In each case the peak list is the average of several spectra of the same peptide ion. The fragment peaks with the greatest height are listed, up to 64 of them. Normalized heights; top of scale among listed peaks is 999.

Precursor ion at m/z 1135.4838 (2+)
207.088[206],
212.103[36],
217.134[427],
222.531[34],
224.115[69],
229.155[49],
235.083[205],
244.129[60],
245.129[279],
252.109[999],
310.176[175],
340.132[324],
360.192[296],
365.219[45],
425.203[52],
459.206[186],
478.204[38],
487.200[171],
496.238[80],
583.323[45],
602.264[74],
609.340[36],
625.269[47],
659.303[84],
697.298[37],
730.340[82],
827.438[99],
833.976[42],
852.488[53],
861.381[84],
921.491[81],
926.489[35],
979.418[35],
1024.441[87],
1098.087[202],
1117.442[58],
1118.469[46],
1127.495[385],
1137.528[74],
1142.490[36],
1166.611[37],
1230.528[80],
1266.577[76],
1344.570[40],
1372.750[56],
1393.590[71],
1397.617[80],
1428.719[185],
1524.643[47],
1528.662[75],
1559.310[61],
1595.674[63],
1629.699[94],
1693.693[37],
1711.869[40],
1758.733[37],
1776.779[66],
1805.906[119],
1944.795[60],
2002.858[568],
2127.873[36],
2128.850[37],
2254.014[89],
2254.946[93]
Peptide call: HNPEFTM[Oxidation]MELYMAYADYK, 90%; else HNPEFTMM[Oxidation]ELYMAYADYK, 5%
The doubt is over which residue is modified.
Modifications: oxidation on M7; Elemental formula: C102H144N22O31S3; Theoretical neutral mass: 2268.9530 Da; Intensity explained: 29%; Bond coverage: 13 of 17; Protein: Lysine--tRNA ligase (lysS, P0A8N3); Residues: 271-288; Species: Escherichia coli
Explained peaks (top candidate):
mz,ion
310.176,y2
425.203,y3
496.238,y4
659.303,y5
730.340,y6
861.381,y7
1024.441,y8
1137.528,y9
1266.577,y10
1397.617,y11
252.109,b2
478.204,b4
625.269,b5
235.083,b2-NH3
224.115,a2

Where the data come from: Taxon: Escherichia coli. Method used for fragmentation: HCD.